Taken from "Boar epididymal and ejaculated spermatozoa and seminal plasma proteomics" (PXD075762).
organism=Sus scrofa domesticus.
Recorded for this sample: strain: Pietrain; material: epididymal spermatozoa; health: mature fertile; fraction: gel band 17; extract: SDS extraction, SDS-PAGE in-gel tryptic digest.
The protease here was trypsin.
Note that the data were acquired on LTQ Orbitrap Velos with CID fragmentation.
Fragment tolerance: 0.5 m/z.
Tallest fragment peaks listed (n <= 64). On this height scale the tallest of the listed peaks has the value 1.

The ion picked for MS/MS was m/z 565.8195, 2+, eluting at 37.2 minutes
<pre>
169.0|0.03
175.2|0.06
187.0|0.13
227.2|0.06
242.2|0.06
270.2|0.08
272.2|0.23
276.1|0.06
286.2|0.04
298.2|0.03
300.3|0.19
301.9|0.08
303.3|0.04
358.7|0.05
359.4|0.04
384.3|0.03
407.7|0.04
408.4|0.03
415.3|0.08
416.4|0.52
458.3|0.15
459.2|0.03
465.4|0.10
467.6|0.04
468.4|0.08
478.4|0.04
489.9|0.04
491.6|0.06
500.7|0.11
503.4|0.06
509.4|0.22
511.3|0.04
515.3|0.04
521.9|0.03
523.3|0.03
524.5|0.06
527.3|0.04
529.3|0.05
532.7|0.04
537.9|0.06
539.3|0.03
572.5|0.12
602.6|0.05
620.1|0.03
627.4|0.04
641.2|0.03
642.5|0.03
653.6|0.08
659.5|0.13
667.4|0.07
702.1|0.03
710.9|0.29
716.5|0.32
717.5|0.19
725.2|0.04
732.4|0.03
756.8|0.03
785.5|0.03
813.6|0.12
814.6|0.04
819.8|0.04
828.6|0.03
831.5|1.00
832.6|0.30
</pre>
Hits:
- LWDGSGVIKR (99%)
Mods: none
Elemental formula: C51H83N15O14
Matched intensity: 58%
Bond coverage: 7 of 9
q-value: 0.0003
Protein's organism: Sus scrofa
Measured neutral mass: 1129.624 Da
Order not fixed by the main ion series: G6-I8
Marked peaks: 175.2 = y1, 272.2 = a2, 286.2 = y2-17, 300.3 = b2, 303.3 = y2, 415.3 = b3, 416.4 = y3 or y8^2, 509.4 = y9^2, 572.5 = y5, 659.5 = y6, 716.5 = y7, 717.5 = y7+i, 813.6 = y8-18, 814.6 = y8-18+i, 828.6 = b8, 831.5 = y8, 832.6 = y8+i